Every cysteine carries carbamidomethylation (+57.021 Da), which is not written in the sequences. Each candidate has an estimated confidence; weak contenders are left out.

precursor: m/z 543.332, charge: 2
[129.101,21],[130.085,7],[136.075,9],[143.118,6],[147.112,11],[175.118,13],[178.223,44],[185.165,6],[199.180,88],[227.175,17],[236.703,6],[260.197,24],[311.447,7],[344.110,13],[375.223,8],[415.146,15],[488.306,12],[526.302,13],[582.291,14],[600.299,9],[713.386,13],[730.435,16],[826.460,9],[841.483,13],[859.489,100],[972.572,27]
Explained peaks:
* 129.101 = y1-H2O+
* 130.085 = y1-NH3+
* 147.112 = y1+
* 199.180 = a2+
* 227.175 = b2+
* 260.197 = y2+
* 375.223 = y3+
* 488.306 = y4+
* 600.299 = internal EK(gg)LD
* 730.435 = y5+
* 826.460 = b6+
* 841.483 = y6-H2O+
* 859.489 = y6+
* 972.572 = y7+
Likeliest peptide: LIEK(gg)LDIK - very strong, 99%
Explained intensity: 69%
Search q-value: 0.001
From protein: Elongation factor 2 (EEF2, P13639)
Residues: 315-322
Observed mass: 1084.649 Da
Residues whose order the peaks leave open: none

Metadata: Sample species: Homo sapiens. Experimental condition: strain: HEK293T; material: cells; genotype: mysterin RING finger mutant (H4014N) overexpression; extract: K-ε-GG ubiquitin remnant peptide enrichment. Proteolysis was carried out with trypsin. Spectra were acquired by HCD fragmentation; the instrument was Orbitrap Fusion Lumos.